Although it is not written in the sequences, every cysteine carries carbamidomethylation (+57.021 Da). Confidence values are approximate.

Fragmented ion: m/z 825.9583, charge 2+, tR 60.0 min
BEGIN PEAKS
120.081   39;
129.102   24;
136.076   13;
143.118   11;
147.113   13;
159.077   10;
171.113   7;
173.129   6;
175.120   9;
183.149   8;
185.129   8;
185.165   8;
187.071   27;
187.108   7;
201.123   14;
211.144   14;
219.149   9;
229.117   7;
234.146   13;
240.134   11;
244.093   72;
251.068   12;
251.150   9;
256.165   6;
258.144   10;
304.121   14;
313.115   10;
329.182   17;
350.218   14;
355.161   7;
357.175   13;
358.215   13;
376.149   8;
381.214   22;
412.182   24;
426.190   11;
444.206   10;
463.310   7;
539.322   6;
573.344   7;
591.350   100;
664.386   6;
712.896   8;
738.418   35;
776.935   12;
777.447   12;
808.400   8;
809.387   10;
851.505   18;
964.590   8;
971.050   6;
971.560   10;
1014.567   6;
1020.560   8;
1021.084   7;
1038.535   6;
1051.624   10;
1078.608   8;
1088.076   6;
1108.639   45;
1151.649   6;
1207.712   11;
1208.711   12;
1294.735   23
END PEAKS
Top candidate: DAGLSVGSLLFPLFSK, very strong
Modified residues: none; Elemental formula: C78H123N17O22; Theoretical neutral mass: 1649.9029 Da; Mass error: -0.5 ppm; Share of listed intensity explained: 68%; Backbone bonds with an ion: 13 of 15; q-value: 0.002; Source protein: Choloylglycine hydrolase/NAAA C-terminal domain-containing protein (PMEA_00025238, A0AAU9XLW7); Observed mass: 1649.902 Da; Termini: one end was not made by the enzyme; Stretches of unproven order: D1-A2, P12-L13
Assignments:
y5 591.350
b3 244.093
y10 1108.639
immonium F 120.081
y6 738.418
b2 187.071
y1-H2O 129.102
y12 1294.735
y3 381.214
y7 851.505
a4 329.182
internal-LS 201.123
internal-PL 211.144
y2 234.146
internal-LFP 358.215
b4 357.175
y1 147.113
y11 M+1 1208.711
internal-GL-CO 143.118
y11 1207.712
internal-GLS-H2O 240.134
a2 159.077
internal-GLS 258.144
b5 444.206
y9 1051.624
y8 964.590
internal-PL-CO 183.149
internal-SV 187.108
y5-H2O 573.344
internal-GL 171.113
internal-LS-CO 173.129

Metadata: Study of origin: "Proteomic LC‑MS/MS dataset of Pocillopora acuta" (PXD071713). Sample species: Pocillopora acuta. Sample details: material: whole larvae (pool of 10); time: stage 4 settler. Digestion: trypsin. Acquisition details: instrument Q Exactive HF, fragmentation HCD.